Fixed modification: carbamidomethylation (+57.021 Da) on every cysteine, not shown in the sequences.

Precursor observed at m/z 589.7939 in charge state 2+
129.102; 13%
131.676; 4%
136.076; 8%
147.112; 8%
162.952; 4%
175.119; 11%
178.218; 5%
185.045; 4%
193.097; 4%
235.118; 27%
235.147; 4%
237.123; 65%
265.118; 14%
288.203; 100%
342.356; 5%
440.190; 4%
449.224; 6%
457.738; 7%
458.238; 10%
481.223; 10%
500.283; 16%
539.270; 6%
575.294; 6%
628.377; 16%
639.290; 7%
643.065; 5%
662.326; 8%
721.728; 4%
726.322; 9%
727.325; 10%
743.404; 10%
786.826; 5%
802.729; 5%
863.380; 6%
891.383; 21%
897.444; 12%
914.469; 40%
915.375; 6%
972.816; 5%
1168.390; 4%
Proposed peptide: TYGNDKPDIR (confident, 99%)
Share of listed intensity explained: 65%
Bonds covered: 7 of 9
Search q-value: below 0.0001
Source protein: Aspartate--tRNA ligase (aspS, A5FKJ2)
Residues: 281-290
Protein's organism: Flavobacterium johnsoniae
Residues the ladder does not order: G3-N4, P7-D8
Interpreted peaks:
| m/z | ion |
|---|---|
| 175.119 | y1 |
| 288.203 | y2 |
| 500.283 | y4 |
| 628.377 | y5 |
| 743.404 | y6 |
| 914.469 | y8 |
| 457.738 | y8^2+ |
| 539.270 | y9^2+ |
| 265.118 | b2 |
| 891.383 | b8 |
| 897.444 | y8-NH3 |
| 449.224 | y8-NH3^2+ |
| 237.123 | a2 |
| 136.076 | imm. Y |

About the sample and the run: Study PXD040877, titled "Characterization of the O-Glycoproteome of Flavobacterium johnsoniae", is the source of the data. Sample source (organism): Flavobacterium johnsoniae UW101. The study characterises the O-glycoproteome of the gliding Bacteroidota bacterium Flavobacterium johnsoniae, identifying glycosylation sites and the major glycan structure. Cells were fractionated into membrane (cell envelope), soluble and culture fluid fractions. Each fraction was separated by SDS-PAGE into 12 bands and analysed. Conditions of this sample: strain: UW101; extract: SDS-PAGE gel bands, trypsin digest. Cleaved with trypsin. The measurements were made on Orbitrap Fusion Lumos.